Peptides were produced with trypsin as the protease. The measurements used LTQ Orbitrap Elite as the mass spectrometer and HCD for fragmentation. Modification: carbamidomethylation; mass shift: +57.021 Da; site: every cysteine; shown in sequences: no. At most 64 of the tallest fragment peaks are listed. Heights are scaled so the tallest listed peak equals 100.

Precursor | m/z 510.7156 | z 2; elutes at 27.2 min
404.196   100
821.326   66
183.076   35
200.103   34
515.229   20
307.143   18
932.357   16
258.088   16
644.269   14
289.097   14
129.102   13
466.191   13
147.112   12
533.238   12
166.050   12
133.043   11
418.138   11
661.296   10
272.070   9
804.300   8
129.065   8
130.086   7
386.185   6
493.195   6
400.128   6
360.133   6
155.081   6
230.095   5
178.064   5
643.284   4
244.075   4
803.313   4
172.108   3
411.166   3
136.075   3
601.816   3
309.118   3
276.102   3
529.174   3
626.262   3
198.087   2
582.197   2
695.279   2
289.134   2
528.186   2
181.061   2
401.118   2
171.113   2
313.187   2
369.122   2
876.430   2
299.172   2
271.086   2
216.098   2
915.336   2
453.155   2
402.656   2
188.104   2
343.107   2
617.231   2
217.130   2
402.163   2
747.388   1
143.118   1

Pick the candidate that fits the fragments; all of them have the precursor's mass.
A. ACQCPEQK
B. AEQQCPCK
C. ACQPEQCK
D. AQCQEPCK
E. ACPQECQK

Selected: D, AQCQEPCK. In terms of matched b and y ions, the counts are 3 for A, 4 for B, 4 for C, 10 for D and 1 for E.

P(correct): 99%
Labelled peaks: y1-H2O+ = 129.102, y1-NH3+ = 130.086, C(cam) immonium = 133.043, y1+ = 147.112, a2+ = 172.108, b2-NH3+ = 183.076, b2+ = 200.103, internal PC-CO = 230.095, internal PC = 258.088, internal QC = 289.097, y2-H2O+ = 289.134, y2+ = 307.143, b3-NH3+ = 343.107, b3+ = 360.133, y3-H2O+ = 386.185, internal CQE-H2O = 400.128, y6-H2O++ = 402.163, y6-NH3++ = 402.656, y3+ = 404.196, y6++ = 411.166, internal CQE = 418.138, y7-H2O++ = 466.191, y4-H2O+ = 515.229, y4+ = 533.238, b5+ = 617.231, y5-H2O+ = 643.284, y5-NH3+ = 644.269, y5+ = 661.296, y6-H2O+ = 803.313, y6-NH3+ = 804.300, y6+ = 821.326, y7-NH3+ = 932.357